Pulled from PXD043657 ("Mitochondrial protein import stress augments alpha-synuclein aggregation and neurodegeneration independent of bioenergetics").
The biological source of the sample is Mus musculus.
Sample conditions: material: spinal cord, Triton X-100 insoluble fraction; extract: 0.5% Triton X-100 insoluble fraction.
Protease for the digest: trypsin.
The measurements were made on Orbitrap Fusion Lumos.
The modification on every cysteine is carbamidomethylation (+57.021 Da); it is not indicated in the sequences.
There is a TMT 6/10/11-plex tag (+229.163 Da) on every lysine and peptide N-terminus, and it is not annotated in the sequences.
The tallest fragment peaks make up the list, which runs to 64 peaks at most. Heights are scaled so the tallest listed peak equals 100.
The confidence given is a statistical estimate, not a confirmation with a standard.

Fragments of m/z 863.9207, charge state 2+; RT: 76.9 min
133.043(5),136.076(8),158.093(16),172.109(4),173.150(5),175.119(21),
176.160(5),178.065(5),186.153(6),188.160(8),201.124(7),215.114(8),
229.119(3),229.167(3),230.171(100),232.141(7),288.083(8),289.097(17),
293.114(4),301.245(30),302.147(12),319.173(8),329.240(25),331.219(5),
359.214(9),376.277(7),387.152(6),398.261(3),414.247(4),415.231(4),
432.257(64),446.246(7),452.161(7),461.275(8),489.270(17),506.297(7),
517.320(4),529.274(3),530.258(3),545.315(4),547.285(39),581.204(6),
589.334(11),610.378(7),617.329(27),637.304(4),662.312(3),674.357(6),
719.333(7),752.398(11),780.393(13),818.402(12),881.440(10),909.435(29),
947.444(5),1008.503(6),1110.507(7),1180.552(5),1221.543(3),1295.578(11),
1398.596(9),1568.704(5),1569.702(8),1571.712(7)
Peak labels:
mz,ion
175.119,y1 +R
232.141,y2 +G
319.173,y3 +S
432.257,y4 +L
547.285,y5 +D
662.312,y6 +D
719.333,y7 +G
818.402,y8 +V
947.444,y9 +E
1110.507,y10 +Y
1398.596,y12 +CQ
329.240,b1 +V
489.270,b2 +C
617.329,b3 +Q
780.393,b4 +Y
909.435,b5 +E
1008.503,b6 +V
1180.552,b8 +GD
1295.578,b9 +D
158.093,y1-NH3
215.114,y2-NH3
302.147,y3-NH3
414.247,y4-H2O
415.231,y4-NH3
529.274,y5-H2O
530.258,y5-NH3
1221.543,y11-NH3
301.245,a1
461.275,a2
589.334,a3
752.398,a4
881.440,a5
201.124,int LS
229.119,int EV
288.083,int GDD
289.097,int CQ
293.114,int YE
387.152,int VGDD
452.161,int CQY
581.204,int CQYE
133.043,imm(C(cam))
136.076,imm(Y)
230.171,tag ion
Match: VCQYEVGDDLSGR
P(correct): 99%
Mods: only the fixed ones
Chemical formula: C69[13C]4H116N19[15N]O26S
Theoretical neutral mass: 1725.8195 Da
Precursor mass error: +4.3 ppm
Bonds covered: 12 of 12
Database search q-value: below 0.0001
Source protein: Spectrin alpha chain, non-erythrocytic 1 (Sptan1, A3KGU9)
Position in protein: 2245-2257
Organism: Mus musculus